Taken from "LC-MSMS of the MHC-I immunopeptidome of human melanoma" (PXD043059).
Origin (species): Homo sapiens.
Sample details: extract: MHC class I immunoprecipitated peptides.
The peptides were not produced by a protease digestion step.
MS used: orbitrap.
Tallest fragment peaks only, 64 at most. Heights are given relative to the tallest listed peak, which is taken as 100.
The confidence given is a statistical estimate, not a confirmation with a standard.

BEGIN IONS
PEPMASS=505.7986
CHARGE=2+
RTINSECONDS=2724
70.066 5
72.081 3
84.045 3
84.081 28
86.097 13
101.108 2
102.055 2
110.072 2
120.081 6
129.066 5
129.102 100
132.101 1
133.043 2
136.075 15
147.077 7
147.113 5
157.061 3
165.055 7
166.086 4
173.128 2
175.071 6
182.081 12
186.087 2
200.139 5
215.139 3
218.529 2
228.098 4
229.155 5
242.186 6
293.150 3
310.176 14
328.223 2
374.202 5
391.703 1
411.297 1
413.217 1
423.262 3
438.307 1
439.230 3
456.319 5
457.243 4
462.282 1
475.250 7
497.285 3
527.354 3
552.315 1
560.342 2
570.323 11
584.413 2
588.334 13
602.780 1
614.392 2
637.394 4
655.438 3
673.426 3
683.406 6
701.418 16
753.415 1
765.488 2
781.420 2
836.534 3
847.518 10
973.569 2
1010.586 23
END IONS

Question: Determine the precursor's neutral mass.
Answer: The neutral mass is 1009.583 Da, from (m/z − 1.00728) × 2.

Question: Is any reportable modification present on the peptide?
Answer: None to report.

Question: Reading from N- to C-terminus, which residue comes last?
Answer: The residue is tyrosine (Y).

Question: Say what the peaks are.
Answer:
y1 182.081
y2 310.176
y3 423.262
y5 637.394
y6 765.488
y8^2 462.282
b2 175.071
b4 374.202
b5 475.250
b6 588.334
b7 701.418
y2-NH3 293.150
b2-H2O 157.061
b3-H2O 228.098
b5-H2O 457.243
b6-H2O 570.323
b7-H2O 683.406
a2 147.077
a6 560.342
a7 673.426
prec-NH3^2 497.285
prec 1010.586
int. TIL 328.223
int. KTIL 456.319
imm. K-NH3 84.081
imm. L/I 86.097
imm. K 101.108
imm. Y 136.075

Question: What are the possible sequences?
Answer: SSAKTILKY (0.99)

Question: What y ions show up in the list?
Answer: y1, y2, y3, y5, y6 and y8.

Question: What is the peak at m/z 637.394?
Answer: The ion at m/z 637.394 is y5, corresponding to the last 5 residues (TILKY), charge 1+.

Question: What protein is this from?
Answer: ATP-dependent RNA helicase DHX15 (DHX15, O43143), residues 227 to 235.

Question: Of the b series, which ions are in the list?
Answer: b2, b4, b5, b6 and b7.